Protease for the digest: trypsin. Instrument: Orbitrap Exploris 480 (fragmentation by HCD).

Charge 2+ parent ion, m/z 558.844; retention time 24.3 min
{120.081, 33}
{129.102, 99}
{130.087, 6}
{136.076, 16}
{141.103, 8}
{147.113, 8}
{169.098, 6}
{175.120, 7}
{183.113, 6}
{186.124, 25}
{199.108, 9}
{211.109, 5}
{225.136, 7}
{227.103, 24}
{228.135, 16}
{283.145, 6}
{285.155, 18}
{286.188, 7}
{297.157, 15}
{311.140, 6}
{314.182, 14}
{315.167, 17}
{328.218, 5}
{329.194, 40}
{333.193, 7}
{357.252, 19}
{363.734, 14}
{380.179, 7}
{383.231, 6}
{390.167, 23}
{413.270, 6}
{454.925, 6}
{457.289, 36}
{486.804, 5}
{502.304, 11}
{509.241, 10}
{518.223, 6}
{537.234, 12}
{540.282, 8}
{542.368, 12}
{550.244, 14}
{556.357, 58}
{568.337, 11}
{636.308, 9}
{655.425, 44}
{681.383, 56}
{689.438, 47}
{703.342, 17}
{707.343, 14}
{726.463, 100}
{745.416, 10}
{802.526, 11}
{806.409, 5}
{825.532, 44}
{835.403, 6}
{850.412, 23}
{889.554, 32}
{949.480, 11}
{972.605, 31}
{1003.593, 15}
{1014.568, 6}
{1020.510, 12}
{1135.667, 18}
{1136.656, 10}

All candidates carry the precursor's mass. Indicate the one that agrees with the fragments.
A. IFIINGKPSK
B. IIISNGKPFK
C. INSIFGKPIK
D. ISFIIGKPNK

C.

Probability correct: 0.99
Assigned peaks: 120.081 = immonium F, 129.102 = y_1-H2O, 130.087 = y_1-NH3, 147.113 = y_1, 211.109 = b_2-NH3, 228.135 = b_2, 297.157 = b_3-H2O, 315.167 = b_3, 333.193 = internal FGK, 357.252 = y_3, 502.304 = y_9++, 542.368 = y_5, 689.438 = y_6, 802.526 = y_7, 889.554 = y_8, 1003.593 = y_9
Another precursor seems to contribute: GKGAPEYFVAVVKPGR/3 at m/z 558.98, with 175.120 = y_1, 186.124 = b_2, 314.182 = b_4, 329.194 = y_3, 457.289 = y_4, 540.282 = b_6, 556.357 = y_5, 655.425 = y_6, 703.342 = b_7, 726.463 = y_7, 825.532 = y_8, 850.412 = b_8, 949.480 = b_9, 972.605 = y_9, 1135.667 = y_10